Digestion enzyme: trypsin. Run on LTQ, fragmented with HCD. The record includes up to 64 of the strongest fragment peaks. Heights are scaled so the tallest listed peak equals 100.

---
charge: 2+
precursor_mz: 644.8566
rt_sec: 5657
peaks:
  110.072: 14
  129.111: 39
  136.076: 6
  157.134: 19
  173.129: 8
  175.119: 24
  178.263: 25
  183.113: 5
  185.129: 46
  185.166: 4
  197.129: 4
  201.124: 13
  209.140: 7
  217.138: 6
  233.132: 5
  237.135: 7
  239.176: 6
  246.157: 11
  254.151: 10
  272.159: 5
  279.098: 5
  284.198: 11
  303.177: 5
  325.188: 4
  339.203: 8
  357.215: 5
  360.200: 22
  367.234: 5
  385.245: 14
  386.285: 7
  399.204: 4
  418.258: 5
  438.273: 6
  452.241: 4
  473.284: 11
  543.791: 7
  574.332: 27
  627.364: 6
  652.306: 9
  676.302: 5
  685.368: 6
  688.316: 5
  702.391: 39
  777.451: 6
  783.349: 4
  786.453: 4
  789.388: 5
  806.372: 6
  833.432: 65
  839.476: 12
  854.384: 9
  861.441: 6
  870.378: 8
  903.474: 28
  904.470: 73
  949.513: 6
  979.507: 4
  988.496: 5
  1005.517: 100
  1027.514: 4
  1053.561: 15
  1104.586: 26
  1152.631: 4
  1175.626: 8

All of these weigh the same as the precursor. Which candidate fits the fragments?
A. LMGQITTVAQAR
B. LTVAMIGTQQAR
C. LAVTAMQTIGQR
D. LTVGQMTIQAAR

C.

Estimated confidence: very high
Explained peaks:
- a2, 157.134
- internal VT-CO, 173.129
- y1, 175.119
- internal VT-H2O, 183.113
- b2, 185.129
- internal VT, 201.124
- internal AVT-H2O, 254.151
- internal AVT, 272.159
- b3, 284.198
- y2, 303.177
- y3, 360.200
- b4-H2O, 367.234
- b4, 385.245
- b5-H2O, 438.273
- y4, 473.284
- y10-H2O^2, 543.791
- y5, 574.332
- y6-NH3, 685.368
- y6, 702.391
- y7, 833.432
- y8, 904.470
- y9-NH3, 988.496
- y9, 1005.517
- y10, 1104.586
- y11, 1175.626